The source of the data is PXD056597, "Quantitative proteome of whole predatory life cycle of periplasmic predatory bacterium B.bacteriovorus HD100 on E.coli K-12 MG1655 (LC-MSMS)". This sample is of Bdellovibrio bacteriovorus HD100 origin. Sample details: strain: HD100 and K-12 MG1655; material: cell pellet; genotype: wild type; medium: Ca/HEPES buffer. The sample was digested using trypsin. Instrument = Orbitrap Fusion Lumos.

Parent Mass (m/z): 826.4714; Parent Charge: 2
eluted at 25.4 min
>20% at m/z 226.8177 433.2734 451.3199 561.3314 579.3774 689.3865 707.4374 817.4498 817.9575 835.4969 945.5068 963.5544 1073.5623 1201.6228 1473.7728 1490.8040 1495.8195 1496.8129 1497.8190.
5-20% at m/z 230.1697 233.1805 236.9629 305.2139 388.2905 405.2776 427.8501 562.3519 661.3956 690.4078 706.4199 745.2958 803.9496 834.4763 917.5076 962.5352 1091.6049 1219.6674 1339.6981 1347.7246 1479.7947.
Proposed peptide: (+304.21)-QQQQQQQK(+304.21) (0.99)
Calculated monoisotopic mass: 1650.9299 Da; Mass error: -1.0 ppm; Bonds covered: 7 of 7; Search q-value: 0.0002; Protein match: 2Fe-2S ferredoxin-type domain-containing protein (Bd1190, Q6MNQ1); Protein positions: 167-174; Observed mass: 1650.928 Da
Peak identities:
- y1, 451.3199
- y2, 579.3774
- y3, 707.4374
- y4, 835.4969
- y5, 963.5544
- y6, 1091.6049
- y7, 1219.6674
- b1, 433.2734
- b2, 561.3314
- b3, 689.3865
- b4, 817.4498
- b5, 945.5068
- b6, 1073.5623
- b7, 1201.6228
- y2-NH3, 562.3519
- y3-NH3, 690.4078
- a1, 405.2776
- a3, 661.3956
- a5, 917.5076
- precursor-NH3(2+), 817.9575
- cleaved tag, 305.2139